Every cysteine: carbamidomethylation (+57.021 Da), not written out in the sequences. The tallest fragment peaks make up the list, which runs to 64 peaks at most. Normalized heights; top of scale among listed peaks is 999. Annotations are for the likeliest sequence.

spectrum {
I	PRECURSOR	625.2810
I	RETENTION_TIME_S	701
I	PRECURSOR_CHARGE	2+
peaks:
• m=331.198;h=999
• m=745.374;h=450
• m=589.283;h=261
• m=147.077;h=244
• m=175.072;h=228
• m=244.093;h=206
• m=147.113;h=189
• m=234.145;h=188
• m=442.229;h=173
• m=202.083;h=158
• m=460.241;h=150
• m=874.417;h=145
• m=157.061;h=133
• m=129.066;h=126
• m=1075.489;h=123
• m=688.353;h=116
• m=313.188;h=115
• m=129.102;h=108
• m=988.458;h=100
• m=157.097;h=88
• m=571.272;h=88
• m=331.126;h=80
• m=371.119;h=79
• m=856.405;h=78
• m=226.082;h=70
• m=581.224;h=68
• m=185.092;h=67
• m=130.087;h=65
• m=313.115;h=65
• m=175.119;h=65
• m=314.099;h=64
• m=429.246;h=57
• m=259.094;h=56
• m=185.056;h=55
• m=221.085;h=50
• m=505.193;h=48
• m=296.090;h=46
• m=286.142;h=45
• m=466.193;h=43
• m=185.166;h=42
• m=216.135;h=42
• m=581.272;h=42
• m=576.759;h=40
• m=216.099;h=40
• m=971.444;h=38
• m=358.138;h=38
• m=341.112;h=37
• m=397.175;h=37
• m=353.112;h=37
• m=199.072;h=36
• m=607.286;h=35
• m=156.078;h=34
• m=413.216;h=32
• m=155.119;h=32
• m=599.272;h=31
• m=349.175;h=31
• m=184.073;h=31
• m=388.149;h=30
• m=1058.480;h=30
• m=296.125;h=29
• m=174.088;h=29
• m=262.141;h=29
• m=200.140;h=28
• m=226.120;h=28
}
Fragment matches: 147.113 y1, 234.145 y2, 331.198 y3, 460.241 y4, 589.283 y5, 688.353 y6, 745.374 y7, 874.417 y8, 988.458 y9, 1075.489 y10, 175.072 b2, 505.193 b5, 129.102 y1-H2O, 130.087 y1-NH3, 216.135 y2-H2O, 313.188 y3-H2O, 442.229 y4-H2O, 571.272 y5-H2O, 856.405 y8-H2O, 157.061 b2-H2O, 244.093 b3-H2O, 358.138 b4-H2O, 147.077 a2, 157.097 int(GV), 174.088 int(SN-CO), 184.073 int(SN-H2O), 185.092 int(PS), 202.083 int(SN), 259.094 int(EE), 286.142 int(EGV), 313.115 int(SNE-H2O), 331.126 int(SNE), 388.149 int(SNEG)
Likeliest peptide: SSSNEGVEEPSK
How sure: 99%
Elemental formula: C49H80N14O24
Monoisotopic mass: 1248.5470 Da
Precursor mass error: +0.4 ppm
Backbone bonds with an ion: 10 of 11
Protein: CDKN2A-interacting protein (CDKN2AIP, Q9NXV6)
Position in protein: 131-142
Species: Homo sapiens
Order not shown by the fragments: none

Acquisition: Taxon: Homo sapiens. Recorded for this sample: clinical group: histologically normal; time: adult; material: monocytes; extract: basic reversed-phase peptide fractionation; method: basic reversed-phase fractionation, LTQ Orbitrap Elite; fraction: 20. Which fragmentation method? HCD.